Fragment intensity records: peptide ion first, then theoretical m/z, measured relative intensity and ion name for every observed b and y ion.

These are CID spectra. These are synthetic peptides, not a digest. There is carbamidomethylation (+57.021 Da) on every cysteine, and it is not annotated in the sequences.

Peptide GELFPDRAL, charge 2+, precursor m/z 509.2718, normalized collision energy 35
187.0713 4 b2
286.1635 2 y5^2+
300.1554 18 b3
359.6978 5 y6^2+
416.2398 14 y7^2+
443.7245 3 b8^2+
447.2238 52 b4
474.2671 2 y4
571.3198 100 y5
718.3882 21 y6
815.4046 1 b7
831.4723 6 y7
886.4418 3 b8

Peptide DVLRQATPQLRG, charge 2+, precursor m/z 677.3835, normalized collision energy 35
215.1026 1 b2
328.1867 2 b3
345.2245 1 y3
441.2456 1 b8^2+
484.2878 6 b4
505.2749 3 b9^2+
513.7938 2 y9^2+
561.8170 2 b10^2+
570.3358 19 y5
612.3464 3 b5
619.8701 100 y11^2+
639.8675 13 b11^2+
671.3835 2 y6
683.3835 1 b6
742.4206 7 y7
784.4312 13 b7
870.4792 16 y8
1009.5425 9 b9
1122.6266 3 b10

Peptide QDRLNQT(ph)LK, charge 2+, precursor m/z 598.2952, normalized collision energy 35
244.0928 6 b2
260.1969 51 y2
285.1384 2 y4^2+
398.7019 6 y6^2+
400.1939 8 b3
441.2109 17 y3
468.7004 14 b7^2+
476.7524 100 y7^2+
513.2780 17 b4
525.2424 12 b8^2+
534.2659 25 y8^2+
569.2695 9 y4
627.3209 11 b5
683.3124 13 y5
755.3795 22 b6
796.3964 9 y6
936.3935 5 b7
952.4976 24 y7
1049.4775 10 b8

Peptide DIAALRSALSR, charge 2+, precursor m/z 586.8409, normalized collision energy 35
175.1190 4 y1
229.1183 5 b2
262.1510 3 y2
300.1554 6 b3
345.2063 3 y6^2+
371.1925 5 b4
375.2350 3 y3
399.7271 3 b8^2+
401.7483 3 y7^2+
437.2669 2 y8^2+
446.2722 3 y4
456.2691 12 b9^2+
472.7854 9 y9^2+
484.2766 3 b5
499.7851 3 b10^2+
529.3275 100 y10^2+
533.3042 11 y5
640.3777 3 b6
727.4097 2 b7
798.4468 4 b8
802.4894 1 y7
911.5309 9 b9
998.5629 9 b10

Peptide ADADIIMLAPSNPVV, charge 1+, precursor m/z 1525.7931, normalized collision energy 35
515.2824 2 y5
599.3035 2 b6
612.3351 58 y6
683.3723 54 y7
730.3440 1 b7
796.4564 11 y8
843.4280 33 b8
914.4652 100 b9
927.4968 8 y9
1011.5179 1 b10
1040.5809 6 y10
1098.5499 2 b11
1153.6649 1 y11
1212.5929 41 b12
1408.7141 41 b14

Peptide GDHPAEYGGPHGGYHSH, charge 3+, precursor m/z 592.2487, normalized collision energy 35
243.1088 3 y2
310.1146 13 b3
380.1677 7 y3
446.1964 2 y8^2+
474.7072 2 y9^2+
478.2045 1 b5
503.2179 6 y10^2+
559.7361 9 b11^2+
584.7496 6 y11^2+
607.2471 3 b6
649.2709 3 y12^2+
657.2739 5 y6
684.7894 6 y13^2+
698.2892 2 b14^2+
733.3158 100 y14^2+
766.8187 14 b15^2+
770.3104 1 b7
794.3329 1 y7
801.8453 12 y15^2+
810.3347 21 b16^2+
884.3533 1 b9
891.3856 3 y8
1005.4285 2 y10

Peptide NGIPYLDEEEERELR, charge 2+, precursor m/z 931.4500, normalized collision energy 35
285.1557 4 b3
288.2030 21 y2
382.2085 2 b4
417.2456 14 y3
480.7409 2 y7^2+
545.2719 37 b5
573.3467 18 y4
602.7756 5 y9^2+
658.3559 2 b6
659.3177 8 y10^2+
702.3893 18 y5
773.3828 4 b7
787.8521 1 b13^2+
789.3757 100 y12^2+
831.4319 15 y6
844.3941 2 b14^2+
845.9178 9 y13^2+
874.4285 18 y14^2+
902.4254 4 b8
960.4745 15 y7
1031.4680 2 b9
1089.5171 61 y8
1160.5106 4 b10
1204.5441 7 y9
1289.5532 1 b11
1317.6281 2 y10
1445.6543 4 b12
1480.6914 2 y11
1574.6969 30 b13
1577.7441 22 y12
1687.7810 10 b14

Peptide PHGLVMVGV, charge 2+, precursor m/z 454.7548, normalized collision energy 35
175.1077 43 y2
235.1190 2 b2
274.1761 24 y3
318.1703 2 b6^2+
367.7045 15 b7^2+
396.2153 41 b8^2+
405.2166 40 y4
406.2284 5 y8^2+
504.2850 39 y5
635.3334 53 b6
734.4018 100 b7
791.4233 25 b8

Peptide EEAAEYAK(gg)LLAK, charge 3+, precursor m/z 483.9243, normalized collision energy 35
147.1128 3 y1
218.1499 17 y2
222.6627 1 y4^2+
331.2340 24 y3
343.7316 35 y5^2+
379.2502 32 y6^2+
444.3181 26 y4
460.7818 100 y7^2+
525.3031 63 y8^2+
560.8217 55 y9^2+
596.3402 64 y10^2+
652.3301 3 b11^2+
686.4559 2 y5
693.2726 1 b6
764.3098 1 b7

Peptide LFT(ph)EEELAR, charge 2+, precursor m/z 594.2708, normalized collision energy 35
175.1190 19 y1
244.6450 3 y4^2+
246.1561 30 y2
261.1598 58 b2
309.1663 2 y5^2+
359.2401 30 y3
373.6876 7 y6^2+
442.1738 50 b3
464.1946 5 y7^2+
488.2827 97 y4
537.7288 53 y8^2+
571.2164 100 b4
617.3253 86 y5
700.2590 36 b5
746.3679 81 y6
829.3015 97 b6
927.3819 92 y7
942.3856 19 b7
1013.4227 18 b8
1074.4503 16 y8

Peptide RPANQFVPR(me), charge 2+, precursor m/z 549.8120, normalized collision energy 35
189.1346 18 y1
254.1611 8 b2
284.1535 3 b5^2+
286.1874 22 y2
325.1983 2 b3
330.6950 1 y5^2+
357.6877 5 b6^2+
385.2558 14 y3
387.7165 2 y6^2+
407.2219 7 b7^2+
423.2350 3 y7^2+
439.2412 12 b4
455.7483 19 b8^2+
471.7614 11 y8^2+
532.3242 52 y4
567.2997 9 b5
660.3828 11 y5
714.3682 15 b6
774.4257 12 y6
813.4366 100 b7
845.4628 18 y7
910.4894 22 b8
942.5156 69 y8